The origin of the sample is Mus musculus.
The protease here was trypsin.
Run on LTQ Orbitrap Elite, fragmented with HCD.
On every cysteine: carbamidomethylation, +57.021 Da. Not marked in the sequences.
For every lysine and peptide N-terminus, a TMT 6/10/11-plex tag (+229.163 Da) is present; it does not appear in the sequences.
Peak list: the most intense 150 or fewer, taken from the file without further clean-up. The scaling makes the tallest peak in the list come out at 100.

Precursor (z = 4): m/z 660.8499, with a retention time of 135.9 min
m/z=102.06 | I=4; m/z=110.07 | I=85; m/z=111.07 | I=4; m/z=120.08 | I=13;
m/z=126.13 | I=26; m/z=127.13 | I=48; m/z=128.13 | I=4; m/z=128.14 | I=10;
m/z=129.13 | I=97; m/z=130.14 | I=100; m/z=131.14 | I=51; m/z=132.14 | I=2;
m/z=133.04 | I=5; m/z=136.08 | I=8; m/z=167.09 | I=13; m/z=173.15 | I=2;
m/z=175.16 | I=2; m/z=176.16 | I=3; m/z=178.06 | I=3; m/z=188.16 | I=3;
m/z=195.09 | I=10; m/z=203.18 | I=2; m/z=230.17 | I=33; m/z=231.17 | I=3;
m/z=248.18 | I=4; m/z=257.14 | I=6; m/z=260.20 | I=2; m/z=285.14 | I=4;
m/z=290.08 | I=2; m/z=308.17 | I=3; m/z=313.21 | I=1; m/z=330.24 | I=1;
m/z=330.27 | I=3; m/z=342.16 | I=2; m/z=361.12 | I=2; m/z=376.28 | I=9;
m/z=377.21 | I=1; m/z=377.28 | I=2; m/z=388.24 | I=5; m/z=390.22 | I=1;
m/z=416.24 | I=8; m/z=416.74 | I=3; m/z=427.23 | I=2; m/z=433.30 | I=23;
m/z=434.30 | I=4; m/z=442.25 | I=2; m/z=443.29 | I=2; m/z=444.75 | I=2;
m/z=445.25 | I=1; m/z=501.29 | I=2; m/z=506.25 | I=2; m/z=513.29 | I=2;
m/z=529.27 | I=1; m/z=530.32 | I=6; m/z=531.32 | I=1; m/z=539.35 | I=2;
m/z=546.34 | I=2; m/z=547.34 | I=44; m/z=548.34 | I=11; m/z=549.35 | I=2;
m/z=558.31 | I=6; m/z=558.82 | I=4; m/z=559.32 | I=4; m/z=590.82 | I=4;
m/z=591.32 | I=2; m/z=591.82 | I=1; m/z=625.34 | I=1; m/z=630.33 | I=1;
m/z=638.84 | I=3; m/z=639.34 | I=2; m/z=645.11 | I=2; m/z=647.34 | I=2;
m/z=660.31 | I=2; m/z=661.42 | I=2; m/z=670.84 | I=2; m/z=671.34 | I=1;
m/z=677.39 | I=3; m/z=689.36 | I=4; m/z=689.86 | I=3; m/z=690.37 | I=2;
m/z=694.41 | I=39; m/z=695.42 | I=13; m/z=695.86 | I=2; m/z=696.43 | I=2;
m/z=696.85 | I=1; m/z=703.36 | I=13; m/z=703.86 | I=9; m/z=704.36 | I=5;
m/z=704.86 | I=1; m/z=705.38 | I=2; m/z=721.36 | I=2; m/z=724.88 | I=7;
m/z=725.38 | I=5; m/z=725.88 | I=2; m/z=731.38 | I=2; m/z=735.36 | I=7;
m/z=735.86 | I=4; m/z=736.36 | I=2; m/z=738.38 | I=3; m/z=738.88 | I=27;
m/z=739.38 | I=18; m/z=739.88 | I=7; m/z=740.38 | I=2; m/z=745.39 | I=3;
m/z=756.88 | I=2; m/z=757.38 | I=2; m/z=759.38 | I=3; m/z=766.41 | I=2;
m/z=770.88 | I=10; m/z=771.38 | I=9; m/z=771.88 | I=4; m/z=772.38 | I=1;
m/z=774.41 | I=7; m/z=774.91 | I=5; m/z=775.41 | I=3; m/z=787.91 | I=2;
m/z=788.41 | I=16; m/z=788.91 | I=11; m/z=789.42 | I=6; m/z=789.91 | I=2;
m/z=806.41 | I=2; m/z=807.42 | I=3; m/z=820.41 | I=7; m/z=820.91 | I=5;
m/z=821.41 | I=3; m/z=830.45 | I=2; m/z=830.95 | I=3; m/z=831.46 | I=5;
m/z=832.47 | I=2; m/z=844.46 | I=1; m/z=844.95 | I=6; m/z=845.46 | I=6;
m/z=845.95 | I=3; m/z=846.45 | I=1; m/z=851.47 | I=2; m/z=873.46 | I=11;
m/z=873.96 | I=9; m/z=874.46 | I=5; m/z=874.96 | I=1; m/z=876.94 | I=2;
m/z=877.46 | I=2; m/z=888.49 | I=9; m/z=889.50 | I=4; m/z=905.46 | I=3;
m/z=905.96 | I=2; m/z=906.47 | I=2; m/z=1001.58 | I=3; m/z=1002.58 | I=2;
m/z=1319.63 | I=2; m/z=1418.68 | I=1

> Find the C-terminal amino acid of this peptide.
Lysine, written K.

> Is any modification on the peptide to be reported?
Reportable modification: yes; oxidation on M1.

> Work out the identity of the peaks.
376.28 y1 +K, 433.30 y2 +G, 547.34 y3 +N, 694.41 y4 +F, 831.46 y5 +H, 416.24 y5^2+, 888.49 y6 +G, 444.75 y6^2+, 1001.58 y7 +I, 501.29 y7^2+, 377.21 b1 +M[Oxidation], 506.25 b2 +E, 590.82 b6^2+, 670.84 b7^2+ +C, 735.36 b8^2+ +E, 770.88 b9^2+ +A, 820.41 b10^2+ +V, 876.94 b11^2+ +I, 905.46 b12^2+ +G, 530.32 y3-17, 677.39 y4-17, 442.25 b2-64, 630.33 b4-64, 759.38 b5-64, 167.09 internal GH-28, 195.09 internal GH, 257.14 internal HF-28, 285.14 internal HF, 290.08 internal CE, 308.17 internal IGH, 342.16 internal GHF, 361.12 internal CEA, 647.34 internal EKC, 102.06 immonium E, 110.07 immonium H, 120.08 immonium F, 133.04 immonium C(cam), 230.17 intact tag, 126.13 tag reporter, 127.13 tag reporter, 128.13 tag reporter, 128.14 tag reporter, 129.13 tag reporter, 130.14 tag reporter, 131.14 tag reporter, 111.07 immonium H M+1, 132.14 tag reporter M+1, 231.17 intact tag M+1, 377.28 y1 M+1, 416.74 y5^2+ M+1, 434.30 y2 M+1, 445.25 y6^2+ M+1, 531.32 y3-17 M+1, 548.34 y3 M+1, 549.35 y3 M+2, 671.34 b7^2+ M+1, 695.42 y4 M+1, 735.86 b8^2+ M+1, 736.36 b8^2+ M+2, 771.38 b9^2+ M+1, 771.88 b9^2+ M+2, 772.38 b9^2+ M+3, 820.91 b10^2+ M+1, 821.41 b10^2+ M+2, 832.47 y5 M+1, 889.50 y6 M+1, 905.96 b12^2+ M+1, 906.47 b12^2+ M+2, 1002.58 y7 M+1

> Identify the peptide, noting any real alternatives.
M[Oxidation]ESTEKCEAVIGHFNGK (confident, 99%)

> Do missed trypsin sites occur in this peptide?
Missed after K6; count 1.

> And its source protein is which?
RNA-binding motif, single-stranded-interacting protein 1 (Rbms1, Q91W59), residues 188 to 204.

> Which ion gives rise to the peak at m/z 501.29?
The peak at m/z 501.29 is the ion y7^2+, which here means the last 7 residues (IGHFNGK), charge 2+.